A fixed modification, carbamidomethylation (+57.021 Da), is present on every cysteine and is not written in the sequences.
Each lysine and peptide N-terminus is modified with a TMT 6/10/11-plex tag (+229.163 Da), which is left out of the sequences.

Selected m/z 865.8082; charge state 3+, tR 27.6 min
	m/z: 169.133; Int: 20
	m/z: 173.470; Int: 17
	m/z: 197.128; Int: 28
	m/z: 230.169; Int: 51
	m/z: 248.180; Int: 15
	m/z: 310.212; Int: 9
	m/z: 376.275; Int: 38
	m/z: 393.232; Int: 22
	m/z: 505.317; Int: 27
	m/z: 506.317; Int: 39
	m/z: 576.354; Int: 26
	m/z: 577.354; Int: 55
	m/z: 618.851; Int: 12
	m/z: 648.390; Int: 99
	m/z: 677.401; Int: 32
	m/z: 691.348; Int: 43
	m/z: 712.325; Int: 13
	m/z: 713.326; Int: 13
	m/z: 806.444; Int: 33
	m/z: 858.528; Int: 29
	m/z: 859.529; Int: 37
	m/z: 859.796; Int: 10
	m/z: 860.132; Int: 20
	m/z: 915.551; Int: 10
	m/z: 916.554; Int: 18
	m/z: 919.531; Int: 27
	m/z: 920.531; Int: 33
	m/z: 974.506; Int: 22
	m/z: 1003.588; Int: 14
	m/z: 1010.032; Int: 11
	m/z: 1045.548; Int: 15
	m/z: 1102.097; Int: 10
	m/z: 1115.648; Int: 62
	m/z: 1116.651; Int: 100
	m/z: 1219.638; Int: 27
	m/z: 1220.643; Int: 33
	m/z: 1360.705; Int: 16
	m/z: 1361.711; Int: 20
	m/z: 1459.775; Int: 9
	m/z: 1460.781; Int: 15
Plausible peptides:
  YIAAPLGSQNDVPVIETAEK and a sodium ion in place of a proton (+21.982 Da), position not fixed by the fragments	90%
Taxon: Chaetomium thermophilum; Neutral mass: 2594.403 Da
Matched peaks:
	m/z: 169.133; Int: 20 [internal VP-CO]
	m/z: 173.470; Int: 17 [?]
	m/z: 197.128; Int: 28 [internal VP]
	m/z: 230.169; Int: 51 [cleaved tag]
	m/z: 248.180; Int: 15 [?]
	m/z: 310.212; Int: 9 [internal PVI]
	m/z: 376.275; Int: 38 [y(1)]
	m/z: 393.232; Int: 22 [b(1)]
	m/z: 505.317; Int: 27 [y(2)]
	m/z: 506.317; Int: 39 [b(2)]
	m/z: 576.354; Int: 26 [y(3)]
	m/z: 577.354; Int: 55 [b(3)]
	m/z: 618.851; Int: 12 [?]
	m/z: 648.390; Int: 99 [b(4)]
	m/z: 677.401; Int: 32 [y(4)]
	m/z: 691.348; Int: 43 [?]
	m/z: 712.325; Int: 13 [?]
	m/z: 713.326; Int: 13 [?]
	m/z: 806.444; Int: 33 [y(5)]
	m/z: 858.528; Int: 29 [b(6)]
	m/z: 859.529; Int: 37 [?]
	m/z: 859.796; Int: 10 [p-H2O^3+]
	m/z: 860.132; Int: 20 [p-NH3^3+]
	m/z: 915.551; Int: 10 [b(7)]
	m/z: 916.554; Int: 18 [?]
	m/z: 919.531; Int: 27 [y(6)]
	m/z: 920.531; Int: 33 [?]
	m/z: 974.506; Int: 22 [y(16)^2+]
	m/z: 1003.588; Int: 14 [?]
	m/z: 1010.032; Int: 11 [y(17)^2+]
	m/z: 1045.548; Int: 15 [y(18)^2+]
	m/z: 1102.097; Int: 10 [y(19)^2+]
	m/z: 1115.648; Int: 62 [y(8)]
	m/z: 1116.651; Int: 100 [?]
	m/z: 1219.638; Int: 27 [?]
	m/z: 1220.643; Int: 33 [?]
	m/z: 1360.705; Int: 16 [?]
	m/z: 1361.711; Int: 20 [?]
	m/z: 1459.775; Int: 9 [?]
	m/z: 1460.781; Int: 15 [?]

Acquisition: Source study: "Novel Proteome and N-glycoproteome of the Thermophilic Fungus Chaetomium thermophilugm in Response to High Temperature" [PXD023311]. The sample was sourced from Thermochaetoides thermophila. Recorded for this sample: strain: CGMCC 3.17990; material: mycelium; medium: CCM medium; time: 3 days growth; temperature: 30, 50 and 55 °C mixed in one TMT set; fraction: 16. Digestion enzyme: trypsin. Which instrument and fragmentation? Q Exactive Plus and HCD.